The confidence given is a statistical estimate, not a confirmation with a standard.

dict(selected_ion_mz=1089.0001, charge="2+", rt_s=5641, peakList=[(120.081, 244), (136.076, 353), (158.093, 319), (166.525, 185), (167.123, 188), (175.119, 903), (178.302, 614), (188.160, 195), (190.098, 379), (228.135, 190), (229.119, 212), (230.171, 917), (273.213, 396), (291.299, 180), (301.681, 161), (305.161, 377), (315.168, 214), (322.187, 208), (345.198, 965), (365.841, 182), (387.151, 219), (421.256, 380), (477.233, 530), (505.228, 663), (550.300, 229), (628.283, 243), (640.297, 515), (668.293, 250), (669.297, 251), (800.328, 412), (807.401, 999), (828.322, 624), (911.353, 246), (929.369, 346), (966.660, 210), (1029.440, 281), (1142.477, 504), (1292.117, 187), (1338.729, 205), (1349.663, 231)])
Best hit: [TMT6plex]-DC[Carbamidomethyl]YC[Carbamidomethyl]TVNLDQEEVFR - 0.99
Molecular formula: C89[13C]4H142N23[15N]O32S2; Calculated monoisotopic mass: 2175.9768 Da; Mass error: +4.1 ppm; Intensity explained: 74%; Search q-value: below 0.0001; Measured neutral mass: 2175.986 Da
Ions assigned: 175.12 y1 +R; 322.19 y2 +F; 421.26 y3 +V; 550.30 y4 +E; 807.40 y6 +QE; 1349.66 y11; 345.20 b1 +[TMT6plex]-D; 505.23 b2 +C[Carbamidomethyl]; 668.29 b3 +Y; 828.32 b4 +C[Carbamidomethyl]; 929.37 b5 +T; 1142.48 b7 +VN; 158.09 y1-NH3; 305.16 y2-NH3; 911.35 b5-H2O; 477.23 a2; 640.30 a3; 800.33 a4; 228.14 internal NL; 229.12 internal LD; 315.17 internal TVN; 387.15 internal QEE; 120.08 imm(F); 136.08 imm(Y); 230.17 cleaved tag

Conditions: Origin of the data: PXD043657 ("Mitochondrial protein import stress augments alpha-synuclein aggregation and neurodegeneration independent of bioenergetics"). Sample species: Mus musculus. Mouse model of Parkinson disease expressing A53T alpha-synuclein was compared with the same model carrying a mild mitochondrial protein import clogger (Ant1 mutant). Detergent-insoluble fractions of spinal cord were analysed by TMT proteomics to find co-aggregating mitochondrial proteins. Triton X-100 insoluble spinal cord fraction, EasyPep trypsin/Lys-C digestion, TMT labelling, pooled, high-pH reversed-phase fractionation into 8 fractions, 135 min nanoLC gradient, Orbitrap Fusion Lumos, MS2 at 50k resolution. Sample details: material: spinal cord, Triton X-100 insoluble fraction; extract: 0.5% Triton X-100 insoluble fraction. The digesting enzyme was trypsin. The data come from Orbitrap Fusion Lumos.